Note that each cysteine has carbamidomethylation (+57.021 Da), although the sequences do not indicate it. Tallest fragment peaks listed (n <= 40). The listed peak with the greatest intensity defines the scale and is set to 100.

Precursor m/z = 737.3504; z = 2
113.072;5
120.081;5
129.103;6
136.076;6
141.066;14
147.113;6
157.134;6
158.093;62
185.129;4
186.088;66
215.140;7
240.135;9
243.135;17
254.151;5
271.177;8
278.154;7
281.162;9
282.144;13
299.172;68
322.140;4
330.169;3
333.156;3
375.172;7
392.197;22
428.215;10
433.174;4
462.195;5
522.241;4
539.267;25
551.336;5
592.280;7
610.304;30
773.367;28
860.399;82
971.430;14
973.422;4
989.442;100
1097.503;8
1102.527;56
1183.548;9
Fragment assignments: immonium F (120.081), y1-H2O (129.103), immonium Y (136.076), y1 (147.113), int(LE-CO) (215.140), int(LE) (243.135), y2 (278.154), int(SYA) (322.140), int(SLE) (330.169), int(AFN) (333.156), y3-NH3 (375.172), y3 (392.197), y4-NH3 (522.241), y4 (539.267), y5 (610.304), y6 (773.367), y7 (860.399), y8-H2O (971.430), y8 (989.442), y9 (1102.527)
Peptide: [Acetyl]-KNSLESYAFNMK
Confidence: very likely
Modifications: acetylation on the N-terminus
Mass error: -7.3 ppm
Matched intensity: 58%
Source protein: Heat shock cognate 71 kDa protein (HSPA8, P11142)
Location: 539-550
Protein's organism: Homo sapiens
Observed mass: 1472.686 Da

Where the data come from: Species sampled: Homo sapiens. Precursor fragmentation: HCD.